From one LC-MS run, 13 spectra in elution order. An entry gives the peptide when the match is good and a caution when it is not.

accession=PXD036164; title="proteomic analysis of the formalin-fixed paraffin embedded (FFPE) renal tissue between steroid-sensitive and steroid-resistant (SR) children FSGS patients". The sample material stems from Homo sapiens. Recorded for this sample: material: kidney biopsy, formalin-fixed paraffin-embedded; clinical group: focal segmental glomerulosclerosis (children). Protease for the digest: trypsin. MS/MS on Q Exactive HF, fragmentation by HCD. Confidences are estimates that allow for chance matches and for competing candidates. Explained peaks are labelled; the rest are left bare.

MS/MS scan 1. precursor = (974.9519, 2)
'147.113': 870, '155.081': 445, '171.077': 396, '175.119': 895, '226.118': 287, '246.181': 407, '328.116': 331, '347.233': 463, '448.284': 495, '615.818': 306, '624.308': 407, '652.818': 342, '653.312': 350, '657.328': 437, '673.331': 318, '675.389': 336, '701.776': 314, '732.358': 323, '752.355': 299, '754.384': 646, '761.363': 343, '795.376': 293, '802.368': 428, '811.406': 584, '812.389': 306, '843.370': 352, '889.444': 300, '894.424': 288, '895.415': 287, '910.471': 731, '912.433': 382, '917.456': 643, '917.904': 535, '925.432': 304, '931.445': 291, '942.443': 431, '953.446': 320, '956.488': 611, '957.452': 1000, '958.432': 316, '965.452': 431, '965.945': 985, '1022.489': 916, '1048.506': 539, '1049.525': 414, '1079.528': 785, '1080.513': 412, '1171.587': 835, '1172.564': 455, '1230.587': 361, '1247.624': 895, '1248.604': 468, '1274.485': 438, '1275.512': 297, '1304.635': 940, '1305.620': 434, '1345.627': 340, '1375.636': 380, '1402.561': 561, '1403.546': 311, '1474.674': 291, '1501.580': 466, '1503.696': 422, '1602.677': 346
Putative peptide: no peptide assigned
Measured neutral mass: 1947.889 Da

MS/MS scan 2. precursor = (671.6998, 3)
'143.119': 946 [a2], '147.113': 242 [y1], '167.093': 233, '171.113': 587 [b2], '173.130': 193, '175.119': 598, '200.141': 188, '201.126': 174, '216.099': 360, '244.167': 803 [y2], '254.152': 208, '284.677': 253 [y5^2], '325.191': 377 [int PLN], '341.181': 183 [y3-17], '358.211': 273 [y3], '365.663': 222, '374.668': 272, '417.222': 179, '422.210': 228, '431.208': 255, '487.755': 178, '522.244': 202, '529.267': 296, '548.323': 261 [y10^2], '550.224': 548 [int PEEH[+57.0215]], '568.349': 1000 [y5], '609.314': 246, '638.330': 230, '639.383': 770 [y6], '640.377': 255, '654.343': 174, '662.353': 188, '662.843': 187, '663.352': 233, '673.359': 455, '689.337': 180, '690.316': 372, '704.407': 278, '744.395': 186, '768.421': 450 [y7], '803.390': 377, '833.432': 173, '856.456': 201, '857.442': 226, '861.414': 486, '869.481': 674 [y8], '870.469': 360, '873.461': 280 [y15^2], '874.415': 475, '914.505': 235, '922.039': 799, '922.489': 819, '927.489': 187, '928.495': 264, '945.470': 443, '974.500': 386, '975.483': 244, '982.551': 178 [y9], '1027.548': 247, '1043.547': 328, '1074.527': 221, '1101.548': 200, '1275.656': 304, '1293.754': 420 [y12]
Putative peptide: VAPEEH[+57.0215]PTLLTEAPLNPK
Estimated confidence: long shot
Could also be: VAPE[+57.0215]EHPTLLTEAPLNPK (long shot); VAPEE[+57.0215]HPTLLTEAPLNPK (long shot)
The site of the modification is ambiguous.
Measured neutral mass: 2012.078 Da

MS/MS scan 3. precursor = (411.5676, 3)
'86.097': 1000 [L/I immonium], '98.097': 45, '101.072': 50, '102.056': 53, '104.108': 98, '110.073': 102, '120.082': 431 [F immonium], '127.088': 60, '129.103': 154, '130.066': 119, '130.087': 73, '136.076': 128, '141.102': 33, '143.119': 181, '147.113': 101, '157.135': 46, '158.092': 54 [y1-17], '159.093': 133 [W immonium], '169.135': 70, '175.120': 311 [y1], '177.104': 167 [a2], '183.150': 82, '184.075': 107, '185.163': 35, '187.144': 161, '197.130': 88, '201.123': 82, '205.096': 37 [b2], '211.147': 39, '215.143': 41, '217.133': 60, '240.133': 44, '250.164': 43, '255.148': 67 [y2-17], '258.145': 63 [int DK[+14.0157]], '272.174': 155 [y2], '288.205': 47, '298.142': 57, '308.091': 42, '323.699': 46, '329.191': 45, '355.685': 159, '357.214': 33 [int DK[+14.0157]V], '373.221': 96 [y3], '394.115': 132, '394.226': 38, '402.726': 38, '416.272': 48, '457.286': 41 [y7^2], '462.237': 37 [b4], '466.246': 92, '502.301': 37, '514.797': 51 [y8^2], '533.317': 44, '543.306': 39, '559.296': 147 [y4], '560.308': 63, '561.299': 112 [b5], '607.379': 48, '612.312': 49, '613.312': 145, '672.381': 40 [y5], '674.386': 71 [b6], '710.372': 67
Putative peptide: GFDK[+14.0157]VLWTPR
Estimated confidence: very likely
Could also be: none in contention
Precursor mass error: +7.8 ppm
Measured neutral mass: 1231.681 Da
Stretches of unproven order: G1-F2

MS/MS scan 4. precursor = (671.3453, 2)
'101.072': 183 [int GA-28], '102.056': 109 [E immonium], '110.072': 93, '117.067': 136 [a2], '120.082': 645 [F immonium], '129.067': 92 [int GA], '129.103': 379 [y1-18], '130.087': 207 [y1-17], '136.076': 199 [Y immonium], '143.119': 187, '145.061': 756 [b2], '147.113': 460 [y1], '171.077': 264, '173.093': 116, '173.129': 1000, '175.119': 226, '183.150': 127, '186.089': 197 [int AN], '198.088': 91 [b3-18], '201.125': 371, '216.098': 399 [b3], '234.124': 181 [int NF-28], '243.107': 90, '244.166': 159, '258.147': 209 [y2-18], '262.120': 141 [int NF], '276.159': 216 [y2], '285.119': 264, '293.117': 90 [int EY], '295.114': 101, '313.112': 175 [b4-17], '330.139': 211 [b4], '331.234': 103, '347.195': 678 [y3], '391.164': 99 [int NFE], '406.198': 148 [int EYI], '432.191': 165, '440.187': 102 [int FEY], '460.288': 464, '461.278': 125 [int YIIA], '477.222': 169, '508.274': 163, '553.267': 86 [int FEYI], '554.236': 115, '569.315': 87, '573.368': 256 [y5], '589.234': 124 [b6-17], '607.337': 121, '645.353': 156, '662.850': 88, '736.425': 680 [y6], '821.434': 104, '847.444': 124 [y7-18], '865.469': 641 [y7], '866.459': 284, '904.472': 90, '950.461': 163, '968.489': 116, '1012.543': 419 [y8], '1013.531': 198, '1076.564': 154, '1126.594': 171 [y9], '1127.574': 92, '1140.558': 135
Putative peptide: SGANFEYIIAEK
Estimated confidence: near certain
Could also be: none in contention
Precursor mass error: +11.0 ppm
Measured neutral mass: 1340.676 Da
Stretches of unproven order: S1-G2

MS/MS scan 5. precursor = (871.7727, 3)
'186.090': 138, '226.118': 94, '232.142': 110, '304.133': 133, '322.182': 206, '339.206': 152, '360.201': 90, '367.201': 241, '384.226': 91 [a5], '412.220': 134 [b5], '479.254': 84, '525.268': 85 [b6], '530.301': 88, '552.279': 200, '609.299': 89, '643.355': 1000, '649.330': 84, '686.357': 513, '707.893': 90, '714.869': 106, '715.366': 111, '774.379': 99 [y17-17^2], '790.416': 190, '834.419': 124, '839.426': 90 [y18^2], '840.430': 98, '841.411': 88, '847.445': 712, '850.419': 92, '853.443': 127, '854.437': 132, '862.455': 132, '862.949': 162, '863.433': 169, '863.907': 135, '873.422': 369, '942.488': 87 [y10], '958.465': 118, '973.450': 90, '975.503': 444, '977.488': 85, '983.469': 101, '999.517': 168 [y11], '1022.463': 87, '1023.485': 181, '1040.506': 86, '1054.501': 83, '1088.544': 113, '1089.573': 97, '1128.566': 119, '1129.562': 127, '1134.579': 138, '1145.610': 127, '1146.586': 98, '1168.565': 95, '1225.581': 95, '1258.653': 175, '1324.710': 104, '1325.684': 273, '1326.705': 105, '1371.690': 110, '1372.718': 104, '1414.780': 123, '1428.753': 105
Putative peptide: GPSGLP[+15.9949]GSP[+15.9949]GPP[+15.9949]GPP[+15.9949]GIQGPAGLDGLDGK
Estimated confidence: long shot
Could also be: none in contention
Measured neutral mass: 2612.296 Da

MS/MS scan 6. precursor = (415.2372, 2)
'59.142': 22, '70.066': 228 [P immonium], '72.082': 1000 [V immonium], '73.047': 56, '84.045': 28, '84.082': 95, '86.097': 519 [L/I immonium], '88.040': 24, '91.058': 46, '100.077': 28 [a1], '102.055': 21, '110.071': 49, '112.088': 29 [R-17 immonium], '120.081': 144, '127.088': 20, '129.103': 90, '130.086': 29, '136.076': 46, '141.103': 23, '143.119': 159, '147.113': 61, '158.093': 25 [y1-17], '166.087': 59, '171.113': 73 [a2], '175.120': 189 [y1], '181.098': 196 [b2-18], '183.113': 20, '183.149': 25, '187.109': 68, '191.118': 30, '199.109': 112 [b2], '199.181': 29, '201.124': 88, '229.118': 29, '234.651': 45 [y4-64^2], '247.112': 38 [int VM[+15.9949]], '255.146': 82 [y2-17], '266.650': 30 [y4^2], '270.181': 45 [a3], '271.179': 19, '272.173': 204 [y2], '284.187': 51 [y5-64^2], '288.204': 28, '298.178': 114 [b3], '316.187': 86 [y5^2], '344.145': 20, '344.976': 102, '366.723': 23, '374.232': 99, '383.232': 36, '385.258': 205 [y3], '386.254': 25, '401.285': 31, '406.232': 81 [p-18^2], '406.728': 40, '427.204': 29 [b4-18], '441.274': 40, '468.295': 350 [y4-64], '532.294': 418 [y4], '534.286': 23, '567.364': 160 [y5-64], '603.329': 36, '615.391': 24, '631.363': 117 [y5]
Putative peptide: [+27.9949]-VAVM[+15.9949]LPR
Estimated confidence: very likely
Could also be: none in contention
Precursor mass error: +8.5 ppm
Measured neutral mass: 828.460 Da
Stretches of unproven order: V1-A2

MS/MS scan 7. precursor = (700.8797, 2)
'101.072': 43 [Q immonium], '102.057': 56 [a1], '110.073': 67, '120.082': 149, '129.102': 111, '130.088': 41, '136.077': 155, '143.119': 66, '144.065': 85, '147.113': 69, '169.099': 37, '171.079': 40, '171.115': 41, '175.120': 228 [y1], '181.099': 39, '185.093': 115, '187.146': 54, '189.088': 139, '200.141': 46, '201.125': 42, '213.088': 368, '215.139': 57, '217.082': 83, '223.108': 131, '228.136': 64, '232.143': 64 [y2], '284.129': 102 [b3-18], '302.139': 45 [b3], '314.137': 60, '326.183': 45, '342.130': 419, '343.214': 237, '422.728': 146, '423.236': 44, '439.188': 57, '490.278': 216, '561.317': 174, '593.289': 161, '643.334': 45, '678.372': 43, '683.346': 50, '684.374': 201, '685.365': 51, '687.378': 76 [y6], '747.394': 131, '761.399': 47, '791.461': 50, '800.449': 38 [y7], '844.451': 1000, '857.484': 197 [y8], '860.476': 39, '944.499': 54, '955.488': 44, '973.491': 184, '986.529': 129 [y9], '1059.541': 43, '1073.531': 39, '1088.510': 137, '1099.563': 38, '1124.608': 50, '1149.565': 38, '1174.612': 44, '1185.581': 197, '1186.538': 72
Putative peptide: Q[+0.9840]ATLEGLQEVVGR
Estimated confidence: likely
Could also be: none in contention
Measured neutral mass: 1399.745 Da

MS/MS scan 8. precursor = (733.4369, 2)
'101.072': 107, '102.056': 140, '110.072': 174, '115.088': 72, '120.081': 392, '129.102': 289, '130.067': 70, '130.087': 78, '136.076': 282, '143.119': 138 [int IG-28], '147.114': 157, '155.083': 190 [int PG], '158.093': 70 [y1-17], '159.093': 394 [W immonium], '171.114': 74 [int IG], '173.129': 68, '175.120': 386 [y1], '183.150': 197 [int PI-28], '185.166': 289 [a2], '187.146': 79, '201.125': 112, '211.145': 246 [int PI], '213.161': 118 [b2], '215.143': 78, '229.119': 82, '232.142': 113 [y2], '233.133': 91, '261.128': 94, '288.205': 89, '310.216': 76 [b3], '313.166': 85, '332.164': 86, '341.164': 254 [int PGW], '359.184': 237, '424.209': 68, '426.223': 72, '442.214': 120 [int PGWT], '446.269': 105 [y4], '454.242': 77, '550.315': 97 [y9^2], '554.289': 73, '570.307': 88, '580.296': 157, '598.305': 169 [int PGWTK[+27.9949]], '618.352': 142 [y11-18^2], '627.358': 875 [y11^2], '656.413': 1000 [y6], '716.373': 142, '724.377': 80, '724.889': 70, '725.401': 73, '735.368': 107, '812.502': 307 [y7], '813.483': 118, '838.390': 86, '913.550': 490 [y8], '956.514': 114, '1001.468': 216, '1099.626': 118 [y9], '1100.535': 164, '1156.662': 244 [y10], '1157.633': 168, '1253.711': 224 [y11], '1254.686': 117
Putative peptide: LVPGWTK[+27.9949]PITIGR
Estimated confidence: very likely
Could also be: none in contention
Precursor mass error: +9.5 ppm
Measured neutral mass: 1464.859 Da
Stretches of unproven order: L1-V2, P8-I9, T10-I11

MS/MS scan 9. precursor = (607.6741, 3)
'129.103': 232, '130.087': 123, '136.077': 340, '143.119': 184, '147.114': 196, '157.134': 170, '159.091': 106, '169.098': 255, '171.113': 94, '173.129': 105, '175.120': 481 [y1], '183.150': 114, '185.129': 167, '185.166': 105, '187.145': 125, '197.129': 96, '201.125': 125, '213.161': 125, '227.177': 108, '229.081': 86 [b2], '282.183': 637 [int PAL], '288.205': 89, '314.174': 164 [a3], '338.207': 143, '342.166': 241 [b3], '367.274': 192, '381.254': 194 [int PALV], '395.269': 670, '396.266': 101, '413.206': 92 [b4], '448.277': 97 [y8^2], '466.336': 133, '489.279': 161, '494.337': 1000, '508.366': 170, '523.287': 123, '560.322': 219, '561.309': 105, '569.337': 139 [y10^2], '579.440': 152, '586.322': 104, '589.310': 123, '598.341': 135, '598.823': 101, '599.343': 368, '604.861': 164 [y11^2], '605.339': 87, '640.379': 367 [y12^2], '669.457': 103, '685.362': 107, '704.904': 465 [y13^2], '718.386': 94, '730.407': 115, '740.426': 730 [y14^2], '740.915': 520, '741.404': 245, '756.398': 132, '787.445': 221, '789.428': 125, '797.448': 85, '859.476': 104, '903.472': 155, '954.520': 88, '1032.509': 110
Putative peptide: [+27.9949]-EALAEAALESPRPALVR
Estimated confidence: likely
Could also be: none in contention
Measured neutral mass: 1820.000 Da

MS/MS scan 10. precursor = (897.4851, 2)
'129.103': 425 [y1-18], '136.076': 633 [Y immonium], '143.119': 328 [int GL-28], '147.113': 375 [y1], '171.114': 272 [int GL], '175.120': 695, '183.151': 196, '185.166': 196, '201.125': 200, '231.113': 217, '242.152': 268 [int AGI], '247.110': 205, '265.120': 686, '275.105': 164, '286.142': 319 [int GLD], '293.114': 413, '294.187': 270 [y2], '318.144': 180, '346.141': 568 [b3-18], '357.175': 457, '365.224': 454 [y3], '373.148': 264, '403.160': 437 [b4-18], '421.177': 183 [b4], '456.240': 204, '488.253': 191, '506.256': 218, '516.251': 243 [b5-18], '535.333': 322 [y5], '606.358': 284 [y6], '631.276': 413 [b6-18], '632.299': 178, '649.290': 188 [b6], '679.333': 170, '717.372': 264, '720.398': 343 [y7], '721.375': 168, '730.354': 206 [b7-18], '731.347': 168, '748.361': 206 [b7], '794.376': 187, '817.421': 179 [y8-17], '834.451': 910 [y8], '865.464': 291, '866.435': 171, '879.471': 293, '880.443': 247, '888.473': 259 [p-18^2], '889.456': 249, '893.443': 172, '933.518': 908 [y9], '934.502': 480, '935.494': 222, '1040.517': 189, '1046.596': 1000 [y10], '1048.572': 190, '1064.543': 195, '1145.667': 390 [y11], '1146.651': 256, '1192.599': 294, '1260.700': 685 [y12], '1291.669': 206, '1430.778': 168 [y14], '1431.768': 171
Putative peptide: E[+14.0157]YGGLDVLVNNAGIAFK
Estimated confidence: long shot
Could also be: none in contention
Measured neutral mass: 1792.956 Da

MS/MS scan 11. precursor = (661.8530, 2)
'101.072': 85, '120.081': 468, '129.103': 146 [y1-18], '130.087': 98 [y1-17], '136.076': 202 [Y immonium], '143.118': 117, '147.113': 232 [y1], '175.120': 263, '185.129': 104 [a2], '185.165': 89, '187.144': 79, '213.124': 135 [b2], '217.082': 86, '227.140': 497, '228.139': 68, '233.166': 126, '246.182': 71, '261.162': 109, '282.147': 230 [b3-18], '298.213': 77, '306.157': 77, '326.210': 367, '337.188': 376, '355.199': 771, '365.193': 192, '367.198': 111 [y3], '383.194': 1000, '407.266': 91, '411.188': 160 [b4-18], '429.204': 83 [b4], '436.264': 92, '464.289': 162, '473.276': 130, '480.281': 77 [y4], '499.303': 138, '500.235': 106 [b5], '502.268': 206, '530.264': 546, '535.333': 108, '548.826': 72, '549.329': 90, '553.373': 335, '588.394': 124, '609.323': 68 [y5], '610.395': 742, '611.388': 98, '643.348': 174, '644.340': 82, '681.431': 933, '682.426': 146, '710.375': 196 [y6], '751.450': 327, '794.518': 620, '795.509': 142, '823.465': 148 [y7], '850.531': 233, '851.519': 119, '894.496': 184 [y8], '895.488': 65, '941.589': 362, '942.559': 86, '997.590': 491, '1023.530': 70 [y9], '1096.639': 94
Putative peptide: [+27.9949]-ALSEALTELGYK
Estimated confidence: very likely
Could also be: none in contention
Precursor mass error: +11.3 ppm
Measured neutral mass: 1321.691 Da
Stretches of unproven order: A1-L2, G10-Y11

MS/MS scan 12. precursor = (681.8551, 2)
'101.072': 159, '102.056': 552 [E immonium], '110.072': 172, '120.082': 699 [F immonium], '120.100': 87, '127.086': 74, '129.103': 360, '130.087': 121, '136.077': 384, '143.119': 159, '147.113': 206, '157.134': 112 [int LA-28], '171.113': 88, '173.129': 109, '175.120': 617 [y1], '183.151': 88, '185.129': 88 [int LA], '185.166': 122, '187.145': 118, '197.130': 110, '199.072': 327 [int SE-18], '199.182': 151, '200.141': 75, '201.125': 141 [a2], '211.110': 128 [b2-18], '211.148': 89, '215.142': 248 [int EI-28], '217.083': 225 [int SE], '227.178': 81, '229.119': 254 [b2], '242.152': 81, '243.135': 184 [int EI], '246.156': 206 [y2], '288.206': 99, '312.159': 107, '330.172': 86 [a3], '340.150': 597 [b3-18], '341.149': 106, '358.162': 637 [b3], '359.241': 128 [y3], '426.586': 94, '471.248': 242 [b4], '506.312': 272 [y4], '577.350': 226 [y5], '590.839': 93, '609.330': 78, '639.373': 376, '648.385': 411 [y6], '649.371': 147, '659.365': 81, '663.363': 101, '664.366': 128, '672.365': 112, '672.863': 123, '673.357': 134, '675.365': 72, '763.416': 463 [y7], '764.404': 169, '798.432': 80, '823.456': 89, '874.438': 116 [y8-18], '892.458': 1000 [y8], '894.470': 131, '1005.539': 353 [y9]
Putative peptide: [+27.9949]-ISEIEDAAFLAR
Estimated confidence: very likely
Could also be: none in contention
Precursor mass error: +9.5 ppm
Measured neutral mass: 1361.696 Da
Stretches of unproven order: I1-S2

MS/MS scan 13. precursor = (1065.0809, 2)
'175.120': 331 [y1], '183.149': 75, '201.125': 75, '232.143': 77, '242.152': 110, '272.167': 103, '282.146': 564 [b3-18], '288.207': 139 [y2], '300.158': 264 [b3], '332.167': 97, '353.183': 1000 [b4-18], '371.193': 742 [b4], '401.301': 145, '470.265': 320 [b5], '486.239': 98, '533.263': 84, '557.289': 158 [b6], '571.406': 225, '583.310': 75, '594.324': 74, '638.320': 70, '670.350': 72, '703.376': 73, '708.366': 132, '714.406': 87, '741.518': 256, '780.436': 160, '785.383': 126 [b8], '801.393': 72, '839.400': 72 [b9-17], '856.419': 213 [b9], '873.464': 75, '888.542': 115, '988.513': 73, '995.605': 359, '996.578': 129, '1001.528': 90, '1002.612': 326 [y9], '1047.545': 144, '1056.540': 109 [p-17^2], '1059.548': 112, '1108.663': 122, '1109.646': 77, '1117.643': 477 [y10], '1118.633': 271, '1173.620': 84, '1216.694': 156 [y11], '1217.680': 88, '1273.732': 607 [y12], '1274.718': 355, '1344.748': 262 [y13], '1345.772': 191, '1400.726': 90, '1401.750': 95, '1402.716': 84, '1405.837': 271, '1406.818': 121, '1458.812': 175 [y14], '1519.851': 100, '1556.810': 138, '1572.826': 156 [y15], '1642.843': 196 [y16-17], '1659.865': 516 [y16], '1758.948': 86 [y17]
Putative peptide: [+27.9949]-GLTAVSNNAGVDNFGLGLLLR
Estimated confidence: very likely
Could also be: none in contention
Precursor mass error: +9.2 ppm
Measured neutral mass: 2128.147 Da
Stretches of unproven order: G1-T3, N13-L19